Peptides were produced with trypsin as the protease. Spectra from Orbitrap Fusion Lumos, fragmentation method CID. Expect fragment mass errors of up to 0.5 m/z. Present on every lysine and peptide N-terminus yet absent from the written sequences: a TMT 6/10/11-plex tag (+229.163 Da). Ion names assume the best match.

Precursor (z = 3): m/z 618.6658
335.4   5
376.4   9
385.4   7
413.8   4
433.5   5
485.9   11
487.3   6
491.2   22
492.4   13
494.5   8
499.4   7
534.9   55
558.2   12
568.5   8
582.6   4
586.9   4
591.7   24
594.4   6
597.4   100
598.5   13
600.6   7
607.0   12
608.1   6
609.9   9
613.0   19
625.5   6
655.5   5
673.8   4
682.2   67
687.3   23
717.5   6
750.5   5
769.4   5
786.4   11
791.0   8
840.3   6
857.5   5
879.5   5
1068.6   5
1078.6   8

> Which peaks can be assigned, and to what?
- 433.5: b9-H2O 2+
- 499.4: b3
- 534.9: b11 2+
- 558.2: y4
- 600.6: y12 2+
- 613.0: p-H2O 3+
- 655.5: b5
- 687.3: y5
- 717.5: b14 2+
- 786.4: y6
- 791.0: b15 2+
- 857.5: y7
- 1068.6: b11

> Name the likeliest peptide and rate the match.
1. VIGVGGGGGNAVEHM[Oxidation]VR (prob. 0.99)